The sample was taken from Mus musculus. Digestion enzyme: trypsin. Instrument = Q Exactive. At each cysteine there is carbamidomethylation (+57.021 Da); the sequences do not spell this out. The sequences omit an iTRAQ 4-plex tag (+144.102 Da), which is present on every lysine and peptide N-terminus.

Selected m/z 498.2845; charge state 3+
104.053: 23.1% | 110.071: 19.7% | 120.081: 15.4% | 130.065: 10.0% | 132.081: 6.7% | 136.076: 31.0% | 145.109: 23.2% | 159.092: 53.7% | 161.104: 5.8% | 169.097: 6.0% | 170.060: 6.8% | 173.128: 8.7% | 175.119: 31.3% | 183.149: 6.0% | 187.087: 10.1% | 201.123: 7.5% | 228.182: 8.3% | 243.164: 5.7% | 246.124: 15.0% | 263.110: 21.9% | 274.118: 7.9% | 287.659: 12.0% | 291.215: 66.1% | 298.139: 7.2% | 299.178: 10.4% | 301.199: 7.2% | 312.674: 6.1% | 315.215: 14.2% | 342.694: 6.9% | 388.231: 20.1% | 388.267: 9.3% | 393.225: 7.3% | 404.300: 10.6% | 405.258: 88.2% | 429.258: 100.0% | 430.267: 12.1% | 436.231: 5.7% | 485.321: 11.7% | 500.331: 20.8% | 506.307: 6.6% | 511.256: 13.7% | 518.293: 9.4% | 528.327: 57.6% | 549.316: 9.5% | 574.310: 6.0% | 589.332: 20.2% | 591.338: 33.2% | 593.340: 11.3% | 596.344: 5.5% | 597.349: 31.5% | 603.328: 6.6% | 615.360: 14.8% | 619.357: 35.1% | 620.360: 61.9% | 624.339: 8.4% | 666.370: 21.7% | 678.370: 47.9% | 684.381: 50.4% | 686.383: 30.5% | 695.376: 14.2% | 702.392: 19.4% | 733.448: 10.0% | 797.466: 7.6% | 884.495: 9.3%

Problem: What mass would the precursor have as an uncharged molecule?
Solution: The value is 1491.832 Da, the product of (m/z − 1.00728) and 3.

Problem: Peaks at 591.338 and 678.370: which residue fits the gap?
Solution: Here the gap is 87.032, a match for serine (S) with its residue mass of 87.032.

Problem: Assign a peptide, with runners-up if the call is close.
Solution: GLNVSSLSWNK (confidence 99%)

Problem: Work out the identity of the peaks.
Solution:
145.109: whole tag
159.092: immonium W
173.128: internal SL-CO
201.123: internal SL
246.124: internal SW-CO
274.118: internal SW
287.659: y3-NH3 2+
291.215: y1
315.215: b2
388.231: y2-NH3
405.258: y2
429.258: b3
500.331: a4
528.327: b4
574.310: y3-NH3
591.338: y3
597.349: b5-H2O
615.360: b5
678.370: y4
684.381: b6-H2O
702.392: b6
797.466: b7-H2O
884.495: b8-H2O

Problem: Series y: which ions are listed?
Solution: y1, y2, y3 and y4.

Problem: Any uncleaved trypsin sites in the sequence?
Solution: No missed sites.

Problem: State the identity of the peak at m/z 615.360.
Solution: That peak, m/z 615.360, is b5: the first 5 residues (GLNVS), charge 1+.